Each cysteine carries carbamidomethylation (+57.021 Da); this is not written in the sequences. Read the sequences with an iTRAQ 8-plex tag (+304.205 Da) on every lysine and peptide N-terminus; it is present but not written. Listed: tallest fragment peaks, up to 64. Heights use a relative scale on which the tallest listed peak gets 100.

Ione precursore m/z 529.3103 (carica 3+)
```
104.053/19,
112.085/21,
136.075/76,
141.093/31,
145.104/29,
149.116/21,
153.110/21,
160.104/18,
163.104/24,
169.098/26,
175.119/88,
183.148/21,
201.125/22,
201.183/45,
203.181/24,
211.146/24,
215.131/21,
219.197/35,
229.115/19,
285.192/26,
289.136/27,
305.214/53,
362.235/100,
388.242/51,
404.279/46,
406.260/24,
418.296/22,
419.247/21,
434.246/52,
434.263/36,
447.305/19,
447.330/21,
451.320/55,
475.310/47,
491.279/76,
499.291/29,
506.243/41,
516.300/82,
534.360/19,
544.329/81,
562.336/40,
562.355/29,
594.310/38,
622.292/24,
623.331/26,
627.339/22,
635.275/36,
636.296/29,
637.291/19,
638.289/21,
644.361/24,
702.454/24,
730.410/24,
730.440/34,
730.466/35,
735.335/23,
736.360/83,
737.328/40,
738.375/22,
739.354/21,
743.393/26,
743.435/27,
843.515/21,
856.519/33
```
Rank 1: GISPALVQPLMR, 0.90
Mods: only the fixed ones
Molecular formula: C64[13C]7H124N19[15N]O18S
Bond coverage: 9 of 11
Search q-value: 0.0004
Protein match: UDENN domain-containing protein (DENND2A, A0ABI7YMJ5)
Neutral mass: 1584.909 Da
Order not shown by the fragments: P4-A5, L10-M11
Peak labels:
```
104.053/19 = Imm-M,
112.085/21 = unknown,
136.075/76 = unknown,
141.093/31 = unknown,
145.104/29 = unknown,
149.116/21 = unknown,
153.110/21 = unknown,
160.104/18 = unknown,
163.104/24 = unknown,
169.098/26 = unknown,
175.119/88 = y1,
183.148/21 = unknown,
201.125/22 = unknown,
201.183/45 = unknown,
203.181/24 = unknown,
211.146/24 = unknown,
215.131/21 = unknown,
219.197/35 = unknown,
229.115/19 = unknown,
285.192/26 = unknown,
289.136/27 = y2-NH3,
305.214/53 = tag ion,
362.235/100 = b1,
388.242/51 = unknown,
404.279/46 = unknown,
406.260/24 = unknown,
418.296/22 = unknown,
419.247/21 = y3,
434.246/52 = unknown,
434.263/36 = unknown,
447.305/19 = unknown,
447.330/21 = a2,
451.320/55 = unknown,
475.310/47 = b2,
491.279/76 = unknown,
499.291/29 = unknown,
506.243/41 = unknown,
516.300/82 = y4,
534.360/19 = a3,
544.329/81 = b3-H2O,
562.336/40 = unknown,
562.355/29 = b3,
594.310/38 = unknown,
622.292/24 = unknown,
623.331/26 = unknown,
627.339/22 = y5-NH3,
635.275/36 = unknown,
636.296/29 = unknown,
637.291/19 = unknown,
638.289/21 = unknown,
644.361/24 = y5,
702.454/24 = a5,
730.410/24 = unknown,
730.440/34 = b5,
730.466/35 = unknown,
735.335/23 = unknown,
736.360/83 = unknown,
737.328/40 = unknown,
738.375/22 = unknown,
739.354/21 = unknown,
743.393/26 = unknown,
743.435/27 = y6,
843.515/21 = b6,
856.519/33 = y7
```

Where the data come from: The sample analysed here came from Felis catus. Sample details: time: 7 days post-infection. The protease here was trypsin. Measurements were performed with TripleTOF 5600 as the instrument.